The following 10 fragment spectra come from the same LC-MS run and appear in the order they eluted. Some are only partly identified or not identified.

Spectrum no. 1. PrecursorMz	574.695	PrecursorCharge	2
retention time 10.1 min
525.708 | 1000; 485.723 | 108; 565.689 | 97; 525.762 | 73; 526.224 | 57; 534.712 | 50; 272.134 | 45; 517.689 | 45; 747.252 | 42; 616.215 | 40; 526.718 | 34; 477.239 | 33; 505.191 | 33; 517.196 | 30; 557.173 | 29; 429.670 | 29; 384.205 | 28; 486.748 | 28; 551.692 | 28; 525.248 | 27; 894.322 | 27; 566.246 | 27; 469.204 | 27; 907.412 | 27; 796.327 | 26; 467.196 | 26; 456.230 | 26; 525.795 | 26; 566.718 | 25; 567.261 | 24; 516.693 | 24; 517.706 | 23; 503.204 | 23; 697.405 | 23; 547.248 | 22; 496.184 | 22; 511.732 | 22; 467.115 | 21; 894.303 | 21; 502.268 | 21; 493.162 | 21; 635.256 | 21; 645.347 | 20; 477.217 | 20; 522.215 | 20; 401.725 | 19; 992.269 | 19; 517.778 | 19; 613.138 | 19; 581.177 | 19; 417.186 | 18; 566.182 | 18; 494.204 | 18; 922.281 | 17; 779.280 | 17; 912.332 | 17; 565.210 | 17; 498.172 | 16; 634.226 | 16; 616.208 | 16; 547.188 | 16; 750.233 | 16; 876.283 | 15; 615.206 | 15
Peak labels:
547.188 → y3 +Y[Phospho]ER
992.269 → y6 +DYS[Phospho]
272.134 → b2 +RD
616.215 → y4-H3PO4
779.280 → y5-H3PO4
894.303 → y6-H3PO4
417.186 → b3-H2O
747.252 → b5-H3PO4
876.283 → b6-H3PO4
525.708 → precursor-H3PO4++
565.689 → precursor-H2O++
566.182 → precursor-NH3++
Top hit: RDYS[Phospho]Y[Phospho]ER [95%]

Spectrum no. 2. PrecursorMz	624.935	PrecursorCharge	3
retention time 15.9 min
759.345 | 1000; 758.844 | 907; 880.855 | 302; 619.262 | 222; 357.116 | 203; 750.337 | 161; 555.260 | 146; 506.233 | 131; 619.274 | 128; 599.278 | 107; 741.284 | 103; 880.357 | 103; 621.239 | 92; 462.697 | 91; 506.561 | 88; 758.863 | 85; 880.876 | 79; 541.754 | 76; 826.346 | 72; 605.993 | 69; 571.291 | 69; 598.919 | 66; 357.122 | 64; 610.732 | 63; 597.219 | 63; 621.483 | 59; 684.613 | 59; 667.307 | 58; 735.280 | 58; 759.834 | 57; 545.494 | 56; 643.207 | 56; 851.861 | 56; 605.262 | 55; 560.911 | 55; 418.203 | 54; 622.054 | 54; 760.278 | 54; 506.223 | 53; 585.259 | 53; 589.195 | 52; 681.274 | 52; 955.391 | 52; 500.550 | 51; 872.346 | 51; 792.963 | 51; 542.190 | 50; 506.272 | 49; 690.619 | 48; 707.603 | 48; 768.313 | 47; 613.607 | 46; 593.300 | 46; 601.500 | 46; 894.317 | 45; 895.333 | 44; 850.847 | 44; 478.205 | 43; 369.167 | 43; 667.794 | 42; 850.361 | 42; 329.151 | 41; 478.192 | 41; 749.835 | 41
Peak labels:
418.203 → y3 +QDR
555.260 → y4 +H
758.844 → y12++
506.233 → y12+++
880.357 → y13++ +Y[Phospho]
357.122 → b2 +IY[Phospho]
826.346 → b6
955.391 → b7 +E
478.205 → b7++
369.167 → y6-H2O++
749.835 → y12-H2O++
750.337 → y12-NH3++
619.262 → precursor-NH3+++
599.278 → internal-PSREE
759.345 → y12++ 13C
Top hit: IY[Phospho]PSREEYEAHQDR [90%]

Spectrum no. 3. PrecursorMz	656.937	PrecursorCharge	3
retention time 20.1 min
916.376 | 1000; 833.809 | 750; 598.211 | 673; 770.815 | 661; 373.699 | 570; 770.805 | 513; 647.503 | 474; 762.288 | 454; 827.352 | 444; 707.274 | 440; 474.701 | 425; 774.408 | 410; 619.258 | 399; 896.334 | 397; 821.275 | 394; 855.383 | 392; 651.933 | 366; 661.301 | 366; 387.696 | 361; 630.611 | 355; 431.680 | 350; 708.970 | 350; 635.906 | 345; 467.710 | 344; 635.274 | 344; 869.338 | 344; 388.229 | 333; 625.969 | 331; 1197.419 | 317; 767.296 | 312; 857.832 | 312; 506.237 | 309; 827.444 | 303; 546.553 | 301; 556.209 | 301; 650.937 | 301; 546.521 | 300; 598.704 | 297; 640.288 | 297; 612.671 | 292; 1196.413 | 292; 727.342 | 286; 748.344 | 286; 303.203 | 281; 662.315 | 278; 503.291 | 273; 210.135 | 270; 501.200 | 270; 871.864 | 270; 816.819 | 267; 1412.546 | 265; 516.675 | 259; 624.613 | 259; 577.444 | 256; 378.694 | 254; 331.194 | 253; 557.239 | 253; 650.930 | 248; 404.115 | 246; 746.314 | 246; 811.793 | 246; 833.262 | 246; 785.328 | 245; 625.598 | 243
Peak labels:
303.203 → y3 +VGK
503.291 → y5 +EA
746.314 → y6 +Y[Phospho]
598.211 → y9++ +C[Carbamidomethyl]C[Carbamidomethyl]E
916.376 → y15++
661.301 → b6
387.696 → b7++ +L
467.710 → b8++ +C[Carbamidomethyl]
833.809 → b13++
857.832 → y14-H2O++
378.694 → b7-H2O++
650.937 → precursor-H2O+++
Top hit: HVEAHSLC[Carbamidomethyl]C[Carbamidomethyl]EY[Phospho]EAVGK [90%]

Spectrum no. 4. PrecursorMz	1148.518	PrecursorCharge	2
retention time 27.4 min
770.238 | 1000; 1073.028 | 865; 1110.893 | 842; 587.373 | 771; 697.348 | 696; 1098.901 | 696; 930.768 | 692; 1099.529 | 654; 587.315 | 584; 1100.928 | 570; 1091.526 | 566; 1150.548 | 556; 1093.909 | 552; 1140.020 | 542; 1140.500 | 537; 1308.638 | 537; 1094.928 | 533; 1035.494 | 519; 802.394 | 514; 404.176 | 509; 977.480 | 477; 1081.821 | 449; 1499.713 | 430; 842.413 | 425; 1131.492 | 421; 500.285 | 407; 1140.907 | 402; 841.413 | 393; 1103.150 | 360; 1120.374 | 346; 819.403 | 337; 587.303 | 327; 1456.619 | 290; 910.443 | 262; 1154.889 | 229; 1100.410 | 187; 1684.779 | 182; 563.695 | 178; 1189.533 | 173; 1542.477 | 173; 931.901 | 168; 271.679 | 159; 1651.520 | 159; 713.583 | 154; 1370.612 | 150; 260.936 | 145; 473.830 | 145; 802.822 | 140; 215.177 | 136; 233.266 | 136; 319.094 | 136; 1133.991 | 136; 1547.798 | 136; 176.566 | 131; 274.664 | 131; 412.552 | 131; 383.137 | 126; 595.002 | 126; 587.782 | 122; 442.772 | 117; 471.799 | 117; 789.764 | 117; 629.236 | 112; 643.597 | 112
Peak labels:
500.285 → y4
587.315 → y5 +S
819.403 → y7 +TM
977.480 → y9 +SA
841.413 → b7
587.782 → y11-NH3++
1035.494 → y19-H3PO4++
910.443 → b8-H3PO4
1308.638 → b12-H3PO4
1099.529 → precursor-H3PO4++
1140.020 → precursor-NH3++
842.413 → b7 13C
Top hit: QQTQQVQS[Phospho]PVDSATMSPVER [85%]

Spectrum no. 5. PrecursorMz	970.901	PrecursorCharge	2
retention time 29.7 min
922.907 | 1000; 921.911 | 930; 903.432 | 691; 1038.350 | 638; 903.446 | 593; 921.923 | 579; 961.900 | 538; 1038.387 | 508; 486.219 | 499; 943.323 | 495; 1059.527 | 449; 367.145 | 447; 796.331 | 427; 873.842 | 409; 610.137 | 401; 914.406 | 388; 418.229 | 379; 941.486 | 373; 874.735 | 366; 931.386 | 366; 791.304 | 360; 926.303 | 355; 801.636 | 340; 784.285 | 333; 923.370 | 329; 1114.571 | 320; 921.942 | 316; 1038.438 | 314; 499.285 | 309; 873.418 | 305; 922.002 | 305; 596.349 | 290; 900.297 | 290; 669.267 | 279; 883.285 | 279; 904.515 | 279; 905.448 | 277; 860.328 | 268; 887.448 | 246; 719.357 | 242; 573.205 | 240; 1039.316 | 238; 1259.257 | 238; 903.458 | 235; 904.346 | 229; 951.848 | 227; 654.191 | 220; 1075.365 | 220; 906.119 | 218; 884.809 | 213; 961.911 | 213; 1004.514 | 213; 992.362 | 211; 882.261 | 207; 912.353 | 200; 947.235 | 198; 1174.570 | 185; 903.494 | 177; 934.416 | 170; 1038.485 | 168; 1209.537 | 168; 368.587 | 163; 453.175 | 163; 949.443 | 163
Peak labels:
418.229 → y4
719.357 → y7 +DSV
903.446 → y9 +PS
1059.527 → y11 +GV
1174.570 → y12 +D
882.261 → b7
1038.350 → b9 +GV
499.285 → y5-H2O
669.267 → b6-H3PO4
784.285 → b7-H3PO4
921.911 → precursor-H3PO4++
961.900 → precursor-H2O++
486.219 → internal-PSDSV
Top hit: [Acetyl]-ADHS[Phospho]FSDGVPSDSVEAAK [50%] / [Acetyl]-ADHSFS[Phospho]DGVPSDSVEAAK [40%]

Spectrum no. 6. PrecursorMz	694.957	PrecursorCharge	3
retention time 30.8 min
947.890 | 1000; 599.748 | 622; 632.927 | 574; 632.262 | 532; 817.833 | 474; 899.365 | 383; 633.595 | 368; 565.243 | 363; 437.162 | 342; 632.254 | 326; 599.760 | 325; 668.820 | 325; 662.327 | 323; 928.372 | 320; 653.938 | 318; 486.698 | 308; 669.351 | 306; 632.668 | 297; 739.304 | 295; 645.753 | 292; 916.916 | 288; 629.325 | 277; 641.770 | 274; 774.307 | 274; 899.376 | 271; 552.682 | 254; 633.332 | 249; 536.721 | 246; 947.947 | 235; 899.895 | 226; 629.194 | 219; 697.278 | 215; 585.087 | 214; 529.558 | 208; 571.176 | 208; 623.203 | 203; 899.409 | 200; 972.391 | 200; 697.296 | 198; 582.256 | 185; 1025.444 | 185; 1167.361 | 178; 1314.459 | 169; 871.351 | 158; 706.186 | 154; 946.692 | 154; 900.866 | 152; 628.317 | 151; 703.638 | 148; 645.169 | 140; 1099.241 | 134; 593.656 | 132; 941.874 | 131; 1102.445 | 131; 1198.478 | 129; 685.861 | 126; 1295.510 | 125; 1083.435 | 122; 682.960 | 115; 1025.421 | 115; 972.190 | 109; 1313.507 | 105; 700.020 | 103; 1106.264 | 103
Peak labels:
628.317 → y5
871.351 → y6 +Y[Phospho]
972.391 → y7 +T
486.698 → y7++
1198.478 → y9 +PE
599.748 → y9++
1313.507 → y10 +D
774.307 → y12++ +AY
817.833 → y13++ +S
899.365 → y14++ +Y
947.890 → y15++ +P
632.262 → y15+++
1083.435 → y8-H2O
1295.510 → y10-H2O
437.162 → internal-SAYD
571.176 → internal-PETY[Phospho]
582.256 → internal-PYSAY
697.278 → internal-PYSAYD
Top hit: STPYSAYDPETY[Phospho]TGHWK [99%]

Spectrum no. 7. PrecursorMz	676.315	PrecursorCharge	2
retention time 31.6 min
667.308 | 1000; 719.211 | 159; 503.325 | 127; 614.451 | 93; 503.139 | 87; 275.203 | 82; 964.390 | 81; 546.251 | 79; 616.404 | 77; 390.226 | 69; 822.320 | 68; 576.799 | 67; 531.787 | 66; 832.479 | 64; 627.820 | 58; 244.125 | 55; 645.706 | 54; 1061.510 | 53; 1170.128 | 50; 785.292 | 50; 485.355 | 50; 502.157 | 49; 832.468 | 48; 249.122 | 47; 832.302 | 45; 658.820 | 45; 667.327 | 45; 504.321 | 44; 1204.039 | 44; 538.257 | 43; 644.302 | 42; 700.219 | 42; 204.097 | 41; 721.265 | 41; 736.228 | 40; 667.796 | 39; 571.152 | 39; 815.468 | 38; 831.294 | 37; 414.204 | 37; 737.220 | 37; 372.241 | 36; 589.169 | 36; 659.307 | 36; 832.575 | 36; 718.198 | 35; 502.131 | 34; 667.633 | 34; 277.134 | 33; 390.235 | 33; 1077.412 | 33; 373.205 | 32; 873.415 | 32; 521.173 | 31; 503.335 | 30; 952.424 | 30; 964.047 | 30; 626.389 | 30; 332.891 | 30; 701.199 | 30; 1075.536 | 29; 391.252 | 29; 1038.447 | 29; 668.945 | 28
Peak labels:
275.203 → y2 +KK
390.235 → y3 +D
503.325 → y4 +L
616.404 → y5 +I
832.479 → y7 +SE
538.257 → y8++ +Y[Phospho]
736.228 → b5
1077.412 → b8 +ILD
373.205 → y3-NH3
502.131 → b3-H2O
589.169 → b4-H2O
718.198 → b5-H2O
831.294 → b6-H2O
249.122 → a2
667.308 → precursor-H2O++
667.796 → precursor-NH3++
Top hit: EFY[Phospho]SEILDKK [99%]

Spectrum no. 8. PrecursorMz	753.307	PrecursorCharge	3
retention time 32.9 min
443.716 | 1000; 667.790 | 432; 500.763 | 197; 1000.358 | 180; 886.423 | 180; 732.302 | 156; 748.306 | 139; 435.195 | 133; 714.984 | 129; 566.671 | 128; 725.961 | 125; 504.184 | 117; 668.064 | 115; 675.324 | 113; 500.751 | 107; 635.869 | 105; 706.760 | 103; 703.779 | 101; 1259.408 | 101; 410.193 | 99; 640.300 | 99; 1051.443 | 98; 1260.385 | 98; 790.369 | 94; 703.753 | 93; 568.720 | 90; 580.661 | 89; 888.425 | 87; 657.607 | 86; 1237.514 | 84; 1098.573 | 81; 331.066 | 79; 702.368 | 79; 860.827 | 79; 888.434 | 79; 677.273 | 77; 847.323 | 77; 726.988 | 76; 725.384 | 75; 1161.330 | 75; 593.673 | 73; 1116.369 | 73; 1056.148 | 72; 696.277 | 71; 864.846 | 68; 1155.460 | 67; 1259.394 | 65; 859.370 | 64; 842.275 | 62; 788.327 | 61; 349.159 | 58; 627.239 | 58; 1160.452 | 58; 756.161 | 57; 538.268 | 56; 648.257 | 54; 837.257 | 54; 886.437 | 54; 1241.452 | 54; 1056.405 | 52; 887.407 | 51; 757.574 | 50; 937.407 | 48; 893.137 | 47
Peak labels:
538.268 → y4
675.324 → y5 +H
886.423 → y7 +PN
443.716 → y7++
1098.573 → y9 +VL
864.846 → y13++
580.661 → b8++
1259.408 → b9 +V
860.827 → b13++
1056.405 → b16++ +M[Oxidation]ML
842.275 → b6-H2O
349.159 → internal-PNH
627.239 → internal-PNHM[Oxidation]M
Top hit: REDESY[Phospho]GY[Phospho]VLPNHM[Oxidation]MLK [85%]

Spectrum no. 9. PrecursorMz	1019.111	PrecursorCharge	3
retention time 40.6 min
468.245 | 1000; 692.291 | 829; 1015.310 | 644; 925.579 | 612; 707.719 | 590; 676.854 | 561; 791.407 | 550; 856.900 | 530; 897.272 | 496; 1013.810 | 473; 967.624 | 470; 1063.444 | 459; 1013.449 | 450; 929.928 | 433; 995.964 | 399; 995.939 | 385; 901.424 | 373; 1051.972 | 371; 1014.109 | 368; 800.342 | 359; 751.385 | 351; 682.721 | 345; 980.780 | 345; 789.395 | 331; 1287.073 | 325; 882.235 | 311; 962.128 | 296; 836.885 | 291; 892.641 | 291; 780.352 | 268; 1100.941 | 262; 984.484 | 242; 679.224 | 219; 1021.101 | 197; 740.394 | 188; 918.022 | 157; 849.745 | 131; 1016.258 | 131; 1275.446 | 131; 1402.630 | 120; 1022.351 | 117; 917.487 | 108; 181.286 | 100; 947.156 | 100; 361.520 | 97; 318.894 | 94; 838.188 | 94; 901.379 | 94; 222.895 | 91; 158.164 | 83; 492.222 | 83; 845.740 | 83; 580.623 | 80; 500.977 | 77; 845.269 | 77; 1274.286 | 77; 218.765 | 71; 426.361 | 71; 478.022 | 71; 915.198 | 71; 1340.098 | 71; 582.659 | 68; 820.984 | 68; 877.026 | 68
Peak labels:
468.245 → y4
692.291 → y11++
1100.941 → y18++
740.394 → b6
984.484 → b8 +DE
780.352 → b13++
836.885 → b14++ +L
1051.972 → b18++
1013.449 → precursor-NH3+++
Top hit: LLDRNQDETEDTELQGMNEY[Phospho]LSSFK [90%]

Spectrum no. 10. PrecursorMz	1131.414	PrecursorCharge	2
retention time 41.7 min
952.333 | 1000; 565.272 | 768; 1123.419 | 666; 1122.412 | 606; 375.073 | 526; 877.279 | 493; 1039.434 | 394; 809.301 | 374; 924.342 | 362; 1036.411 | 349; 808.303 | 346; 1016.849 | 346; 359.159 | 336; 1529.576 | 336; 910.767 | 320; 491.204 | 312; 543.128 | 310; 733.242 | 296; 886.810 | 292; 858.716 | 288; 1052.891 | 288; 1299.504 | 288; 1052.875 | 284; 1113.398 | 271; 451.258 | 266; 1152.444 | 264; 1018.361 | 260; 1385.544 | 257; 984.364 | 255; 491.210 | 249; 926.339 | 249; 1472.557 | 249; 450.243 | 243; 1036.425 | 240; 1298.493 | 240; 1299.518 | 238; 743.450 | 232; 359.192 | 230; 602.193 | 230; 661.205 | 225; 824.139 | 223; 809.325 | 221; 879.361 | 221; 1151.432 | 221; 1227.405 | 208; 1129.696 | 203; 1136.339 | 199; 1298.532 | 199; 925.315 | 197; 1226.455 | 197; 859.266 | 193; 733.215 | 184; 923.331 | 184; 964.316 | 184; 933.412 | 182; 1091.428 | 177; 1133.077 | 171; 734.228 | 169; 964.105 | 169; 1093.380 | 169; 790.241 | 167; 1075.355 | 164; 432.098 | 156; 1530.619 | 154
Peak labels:
450.243 → y3 +FQR
565.272 → y4 +D
808.303 → y5 +Y[Phospho]
923.331 → y6 +D
1036.411 → y7 +L
1151.432 → y8 +D
1298.493 → y9 +F
1385.544 → y10 +S
1472.557 → y11 +S
1529.576 → y12 +G
886.810 → y13++ +Y[Phospho]
952.333 → y14++ +M
1016.849 → y15++ +E
359.159 → b4
733.215 → b6 +MY[Phospho]
790.241 → b7 +G
877.279 → b8 +S
964.316 → b9 +S
859.266 → b8-H2O
1093.380 → b10-H2O
1122.412 → precursor-H2O++
432.098 → internal-MY[Phospho]G
491.210 → internal-FDLD
1152.444 → y8 13C
1299.504 → y9 13C
Top hit: SAAEMY[Phospho]GSSFDLDY[Phospho]DFQR [99%]

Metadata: Organism of origin: Homo sapiens. The protease used was trypsin.